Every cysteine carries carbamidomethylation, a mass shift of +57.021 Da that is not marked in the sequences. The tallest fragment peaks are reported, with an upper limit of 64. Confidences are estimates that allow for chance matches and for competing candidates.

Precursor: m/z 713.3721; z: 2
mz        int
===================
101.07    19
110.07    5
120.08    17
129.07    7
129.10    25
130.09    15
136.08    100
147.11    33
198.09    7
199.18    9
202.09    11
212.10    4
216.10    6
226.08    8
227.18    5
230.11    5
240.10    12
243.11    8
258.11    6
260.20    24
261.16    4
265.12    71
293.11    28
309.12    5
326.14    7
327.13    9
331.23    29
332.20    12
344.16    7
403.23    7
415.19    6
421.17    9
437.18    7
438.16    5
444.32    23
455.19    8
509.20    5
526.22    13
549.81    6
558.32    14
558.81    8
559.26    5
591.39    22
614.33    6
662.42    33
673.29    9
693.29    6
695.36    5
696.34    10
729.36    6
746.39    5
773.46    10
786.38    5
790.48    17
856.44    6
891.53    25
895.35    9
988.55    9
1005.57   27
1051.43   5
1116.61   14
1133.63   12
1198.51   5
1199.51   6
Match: YEQNTQAFLALK (confident)
Mods: none
Chemical formula: C65H100N16O20
Monoisotopic mass: 1424.7300 Da
Cleavages seen: 10 of 11
Measured neutral mass: 1424.730 Da
What each peak is:
y1: 147.11
y2: 260.20
y3: 331.23
y4: 444.32
y5: 591.39
y6: 662.42
y7: 790.48
y8: 891.53
y9: 1005.57
y10: 1133.63
b2: 293.11
b3: 421.17
y1-H2O: 129.10
y1-NH3: 130.09
y7-NH3: 773.46
y9-NH3: 988.55
y10-NH3: 1116.61
y10-H2O++: 558.32
a2: 265.12
int. NT-H2O: 198.09
int. TQ-H2O: 212.10
int. NT: 216.10
int. TQ: 230.11
int. EQ-H2O: 240.10
int. QN: 243.11
int. EQ: 258.11
int. FL: 261.16
int. QNT-H2O: 326.14
int. AFL: 332.20
int. QNT: 344.16
int. AFLA: 403.23
Imm-Q: 101.07
Imm-F: 120.08
Imm-Y: 136.08

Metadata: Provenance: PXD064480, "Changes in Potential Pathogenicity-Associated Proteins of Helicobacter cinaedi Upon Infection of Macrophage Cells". The origin of the sample is Helicobacter cinaedi CCUG 18818 = ATCC BAA-847. Recorded for this sample: strain: ATCC BAA-847. Protein digestion was performed with trypsin. The measurements were made on Q Exactive HF.